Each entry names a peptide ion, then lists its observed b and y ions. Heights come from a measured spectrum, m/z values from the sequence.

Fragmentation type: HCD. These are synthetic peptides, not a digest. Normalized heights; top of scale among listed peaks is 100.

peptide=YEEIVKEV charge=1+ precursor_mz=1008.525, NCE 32
247.129	2	y2
293.113	43	b2
375.224	35	y3
422.156	100	b3
474.292	11	y4
535.240	34	b4
587.376	3	y5
634.308	10	b5
716.419	3	y6
891.446	21	b7

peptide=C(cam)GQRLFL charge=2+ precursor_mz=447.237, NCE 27
132.102	48	y1
218.059	15	b2
251.613	19	b4²⁺
279.170	47	y2
308.155	47	b5²⁺
338.711	1	y5²⁺
346.118	5	b3
367.221	1	y6²⁺
381.689	27	b6²⁺
392.254	1	y3
502.219	45	b4
548.355	23	y4
615.303	100	b5
676.414	43	y5
733.436	56	y6
762.372	66	b6

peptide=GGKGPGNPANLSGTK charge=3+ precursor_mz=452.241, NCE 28
147.113	31	y1
284.646	6	b7²⁺
300.167	5	b4
305.182	6	y3
310.174	6	y6²⁺
333.172	19	b8²⁺
368.690	5	b9²⁺
392.214	26	y4
394.219	66	y8²⁺
425.712	5	b10²⁺
454.241	16	b6
505.298	18	y5
554.281	5	b13²⁺
568.284	78	b7
619.341	100	y6
690.378	22	y7
787.431	22	y8

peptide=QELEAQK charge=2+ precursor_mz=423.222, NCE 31
147.113	89	y1
258.108	10	b2
275.171	19	y2
294.671	20	y5²⁺
346.208	100	y3
371.193	7	b3
475.251	96	y4
588.335	82	y5
717.378	18	y6

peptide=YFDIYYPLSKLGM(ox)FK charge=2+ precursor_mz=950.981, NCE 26
147.113	1	y1
294.181	2	y2
311.139	7	b2
426.166	54	b3
441.217	1	y3
498.238	6	y4
518.797	4	y9²⁺
539.250	21	b4
600.328	6	y10²⁺
611.322	5	y5
681.860	7	y11²⁺
702.313	22	b5
738.402	15	y12²⁺
739.417	5	y6
795.915	17	y13²⁺
826.449	6	y7
865.377	15	b6
869.450	4	y14²⁺
939.533	3	y8
1036.586	100	y9
1162.546	1	b9
1199.649	41	y10
1362.713	28	y11
1403.725	1	b11
1475.797	1	y12
1590.824	3	y13

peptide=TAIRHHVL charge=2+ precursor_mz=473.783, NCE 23
173.092	3	b2
231.170	9	y2
358.701	56	b6²⁺
368.229	7	y3
387.740	5	y6²⁺
408.235	100	b7²⁺
423.259	3	y7²⁺
442.277	3	b4
505.288	2	y4
579.336	15	b5
661.389	3	y5
716.395	23	b6
774.473	4	y6

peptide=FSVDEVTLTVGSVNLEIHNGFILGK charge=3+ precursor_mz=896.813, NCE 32
147.113	34	y1
204.134	91	y2
235.108	90	b2
317.218	43	y3
449.203	35	b4
799.438	100	y15²⁺
848.973	53	y16²⁺
885.494	46	y8
899.497	45	y17²⁺
956.039	36	y18²⁺
998.578	43	y9
1006.562	92	y19²⁺
1240.705	38	y11
1354.748	41	y12
1597.870	31	y15

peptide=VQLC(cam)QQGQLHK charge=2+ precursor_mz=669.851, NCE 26
147.113	13	y1
228.134	99	b2
284.172	26	y2
341.218	26	b3
397.256	8	y3
499.745	7	y8²⁺
525.314	4	y4
556.287	70	y9²⁺
582.336	27	y5
620.317	42	y10²⁺
629.308	5	b5
710.394	17	y6
838.453	25	y7
998.484	74	y8
1055.530	6	b9
1111.568	100	y9
1192.589	6	b10

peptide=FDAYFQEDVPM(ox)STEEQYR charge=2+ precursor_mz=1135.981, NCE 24
175.119	3	y1
263.103	2	b2
334.140	10	b3
338.182	4	y2
466.241	4	y3
497.203	7	b4
578.751	1	y9²⁺
595.283	4	y4
644.271	6	b5
724.326	4	y5
772.330	5	b6
814.349	1	y13²⁺
825.374	3	y6
887.883	3	y14²⁺
901.373	5	b7
912.406	5	y7
969.415	3	y15²⁺
1004.933	1	y16²⁺
1016.400	10	b8
1059.441	2	y8
1115.468	18	b9
1156.494	100	y9
1255.562	8	y10
1359.556	1	b11
1370.589	11	y11
1446.588	1	b12
1499.632	9	y12
1627.690	7	y13
1676.678	1	b14
1774.759	3	y14

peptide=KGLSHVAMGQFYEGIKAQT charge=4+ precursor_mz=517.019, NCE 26
120.066	44	y1
248.124	5	y2
299.208	8	b3
441.237	4	b9²⁺
447.256	8	y4
455.237	10	y8²⁺
505.266	84	b10²⁺
523.299	3	b5
560.340	4	y5
578.800	100	b11²⁺
606.650	5	b17³⁺
617.362	36	y6
646.324	6	y18³⁺
649.337	4	b18³⁺
660.332	20	b12²⁺
746.404	27	y7
753.364	4	b14²⁺
909.468	5	y8
909.472	5	b17²⁺
1009.525	4	b10

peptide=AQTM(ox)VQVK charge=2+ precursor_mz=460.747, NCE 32
147.113	68	y1
200.103	48	b2
374.240	32	y3
473.308	21	y4
721.391	100	y6

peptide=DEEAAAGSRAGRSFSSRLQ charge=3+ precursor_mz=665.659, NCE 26
147.076	100	y1
245.077	22	b2
374.119	15	b3
445.157	12	b4
519.278	8	y9²⁺
586.276	23	b12²⁺
703.326	10	b14²⁺
775.911	14	y15²⁺
824.426	15	y7
924.951	11	b18²⁺

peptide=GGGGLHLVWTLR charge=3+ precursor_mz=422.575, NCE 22
115.050	19	b2
172.072	2	b3
175.119	2	y1
195.129	1	y3²⁺
240.122	1	b6²⁺
288.169	5	y4²⁺
288.203	4	y2
296.664	2	b7²⁺
337.703	1	y5²⁺
346.198	2	b8²⁺
389.251	15	y3
394.245	8	y6²⁺
439.238	1	b9²⁺
462.774	9	y7²⁺
479.236	2	b6
519.316	4	y8²⁺
547.827	19	y9²⁺
575.330	27	y4
576.338	100	y10²⁺
592.320	3	b7
604.849	8	y11²⁺
674.398	8	y5
691.389	5	b8
787.482	5	y6
877.468	1	b9
924.541	1	y7